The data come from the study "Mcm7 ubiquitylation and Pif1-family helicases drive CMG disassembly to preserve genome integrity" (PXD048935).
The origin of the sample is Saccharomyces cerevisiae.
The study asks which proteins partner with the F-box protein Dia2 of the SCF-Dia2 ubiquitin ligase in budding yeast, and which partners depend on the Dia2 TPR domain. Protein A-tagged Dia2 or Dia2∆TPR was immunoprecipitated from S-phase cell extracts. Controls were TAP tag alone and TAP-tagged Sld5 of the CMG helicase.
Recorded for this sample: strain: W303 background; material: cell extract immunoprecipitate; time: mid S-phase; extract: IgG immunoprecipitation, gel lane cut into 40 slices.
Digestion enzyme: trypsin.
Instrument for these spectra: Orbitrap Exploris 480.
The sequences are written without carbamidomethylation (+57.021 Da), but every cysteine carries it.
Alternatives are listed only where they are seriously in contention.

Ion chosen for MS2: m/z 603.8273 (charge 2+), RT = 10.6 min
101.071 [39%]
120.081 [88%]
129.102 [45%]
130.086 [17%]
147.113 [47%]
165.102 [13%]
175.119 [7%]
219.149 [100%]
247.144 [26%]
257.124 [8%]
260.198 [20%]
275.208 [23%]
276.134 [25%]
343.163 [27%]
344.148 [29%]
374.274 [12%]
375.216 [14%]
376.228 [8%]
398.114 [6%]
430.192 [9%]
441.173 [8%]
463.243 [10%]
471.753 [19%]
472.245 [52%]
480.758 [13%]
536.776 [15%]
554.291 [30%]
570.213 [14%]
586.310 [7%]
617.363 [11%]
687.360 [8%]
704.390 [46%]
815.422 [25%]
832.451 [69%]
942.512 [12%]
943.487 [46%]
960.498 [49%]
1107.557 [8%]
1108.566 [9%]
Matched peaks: y1 = 147.113 | y2 = 275.208 | y3 = 374.274 | y5 = 617.363 | y6 = 704.390 | y7 = 832.451 | y8 = 960.498 | y8 2+ = 480.758 | y9 2+ = 554.291 | b2 = 247.144 | y1-H2O = 129.102 | y1-NH3 = 130.086 | y6-NH3 = 687.360 | y7-NH3 = 815.422 | y8-H2O = 942.512 | y8-NH3 = 943.487 | y8-H2O 2+ = 471.753 | y8-NH3 2+ = 472.245 | a2 = 219.149 | int(QQ) = 257.124 | int(FQ) = 276.134 | int(NEV) = 343.163 | int(SNEV) = 430.192 | imm Q = 101.071 | imm F = 120.081
Best hit: VFQQSNEVKK (99%)
Calculated mass: 1205.6404 Da; Cleavages seen: 8 of 9; Order not fixed by the main ion series: N6-E7